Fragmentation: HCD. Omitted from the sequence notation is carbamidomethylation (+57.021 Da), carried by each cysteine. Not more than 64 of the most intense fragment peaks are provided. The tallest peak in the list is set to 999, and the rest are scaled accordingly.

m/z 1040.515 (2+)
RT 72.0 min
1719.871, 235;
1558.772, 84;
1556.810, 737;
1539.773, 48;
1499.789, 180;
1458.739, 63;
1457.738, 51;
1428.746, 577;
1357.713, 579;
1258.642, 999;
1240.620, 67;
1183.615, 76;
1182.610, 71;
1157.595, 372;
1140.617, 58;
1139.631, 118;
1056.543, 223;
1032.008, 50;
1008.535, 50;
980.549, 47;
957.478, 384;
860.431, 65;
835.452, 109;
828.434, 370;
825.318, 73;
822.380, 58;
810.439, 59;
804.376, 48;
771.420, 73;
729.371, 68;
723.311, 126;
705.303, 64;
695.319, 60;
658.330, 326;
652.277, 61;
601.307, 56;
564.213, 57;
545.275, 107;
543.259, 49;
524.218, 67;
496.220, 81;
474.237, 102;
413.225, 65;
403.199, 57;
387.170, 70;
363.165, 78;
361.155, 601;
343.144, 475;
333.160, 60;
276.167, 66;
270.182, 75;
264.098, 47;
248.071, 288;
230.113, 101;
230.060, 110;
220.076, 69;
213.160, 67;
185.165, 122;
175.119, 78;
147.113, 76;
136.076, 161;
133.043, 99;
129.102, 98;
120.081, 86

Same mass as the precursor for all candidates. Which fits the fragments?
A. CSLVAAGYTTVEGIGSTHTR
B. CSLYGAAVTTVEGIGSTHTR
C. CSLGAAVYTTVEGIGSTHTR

CSLYGAAVTTVEGIGSTHTR, listed as B.

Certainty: almost certain
Ion assignments: 175.119 [y_1], 276.167 [y_2], 413.225 [y_3], 601.307 [y_5], 658.330 [y_6], 771.420 [y_7], 828.434 [y_8], 957.478 [y_9], 1056.543 [y_10], 1157.595 [y_11], 1258.642 [y_12], 1357.713 [y_13], 1428.746 [y_14], 1499.789 [y_15], 1556.810 [y_16], 1719.871 [y_17], 860.431 [y_17++], 248.071 [b_2], 361.155 [b_3], 524.218 [b_4], 652.277 [b_6], 723.311 [b_7], 822.380 [b_8], 1240.620 [y_12-H2O], 1539.773 [y_16-NH3], 230.060 [b_2-H2O], 343.144 [b_3-H2O], 705.303 [b_7-H2O], 804.376 [b_8-H2O], 133.043 [a_1], 220.076 [a_2], 333.160 [a_3], 496.220 [a_4], 695.319 [a_7], 1032.008 [p-NH3++], 363.165 [YGAA internal], 136.076 [imm Y]